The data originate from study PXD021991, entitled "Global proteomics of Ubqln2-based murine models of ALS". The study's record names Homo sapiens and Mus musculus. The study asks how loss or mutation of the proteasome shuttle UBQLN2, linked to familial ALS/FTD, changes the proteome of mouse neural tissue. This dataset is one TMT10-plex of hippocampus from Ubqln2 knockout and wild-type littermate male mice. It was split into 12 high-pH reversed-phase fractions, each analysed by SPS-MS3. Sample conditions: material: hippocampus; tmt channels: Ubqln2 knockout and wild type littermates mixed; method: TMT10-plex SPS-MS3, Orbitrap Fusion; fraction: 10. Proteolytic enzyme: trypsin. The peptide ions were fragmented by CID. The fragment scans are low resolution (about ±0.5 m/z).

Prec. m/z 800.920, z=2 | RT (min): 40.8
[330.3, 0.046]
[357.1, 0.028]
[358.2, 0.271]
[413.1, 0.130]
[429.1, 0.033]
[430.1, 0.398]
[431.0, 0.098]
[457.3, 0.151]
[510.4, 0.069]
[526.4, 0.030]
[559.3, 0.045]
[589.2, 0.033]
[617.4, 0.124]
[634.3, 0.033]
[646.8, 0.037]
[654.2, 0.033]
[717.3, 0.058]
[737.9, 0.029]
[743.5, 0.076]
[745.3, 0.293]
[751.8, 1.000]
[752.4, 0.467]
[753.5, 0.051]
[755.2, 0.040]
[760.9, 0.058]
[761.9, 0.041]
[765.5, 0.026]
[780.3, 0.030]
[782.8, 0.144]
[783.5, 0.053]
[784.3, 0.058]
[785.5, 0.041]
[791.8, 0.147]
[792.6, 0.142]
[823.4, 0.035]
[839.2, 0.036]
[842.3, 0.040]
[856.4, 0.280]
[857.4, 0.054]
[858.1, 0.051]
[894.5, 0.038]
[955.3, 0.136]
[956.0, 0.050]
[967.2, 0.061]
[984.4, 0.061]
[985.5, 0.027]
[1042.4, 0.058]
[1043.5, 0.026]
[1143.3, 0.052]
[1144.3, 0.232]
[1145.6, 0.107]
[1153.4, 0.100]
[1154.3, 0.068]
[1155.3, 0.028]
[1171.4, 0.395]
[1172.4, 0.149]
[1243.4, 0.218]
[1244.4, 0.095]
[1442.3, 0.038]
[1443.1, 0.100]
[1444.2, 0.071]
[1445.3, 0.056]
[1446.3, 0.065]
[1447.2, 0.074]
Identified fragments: 430.1 is y4, 559.3 is y5, 856.4 is y8, 984.4 is y9, 1144.3 is y10, 1243.4 is y11, 358.2 is b1, 457.3 is b2, 617.4 is b3, 745.3 is b4, 842.3 is b5, 955.3 is b6, 1042.4 is b7, 1171.4 is b8, 413.1 is y4-NH3, 1153.4 is b8-H2O, 429.1 is a2, 589.2 is a3, 717.3 is a4, 791.8 is precursor-H2O^2, 431.0 is y4 isotope, 857.4 is y8 isotope, 985.5 is y9 isotope, 1043.5 is b7 isotope, 1172.4 is b8 isotope, 1244.4 is y11 isotope
Likeliest peptide: [+229.1629]-QVC[+57.0215]QPISEPASR, 0.99
Mods: a TMT 6/10/11-plex tag on the N-terminus and carbamidomethylation on C3
Calculated monoisotopic mass: 1599.8242 Da
Explained intensity: 51%
Species: Mus musculus
Neutral mass: 1599.825 Da
Residues the ladder does not order: P9-R12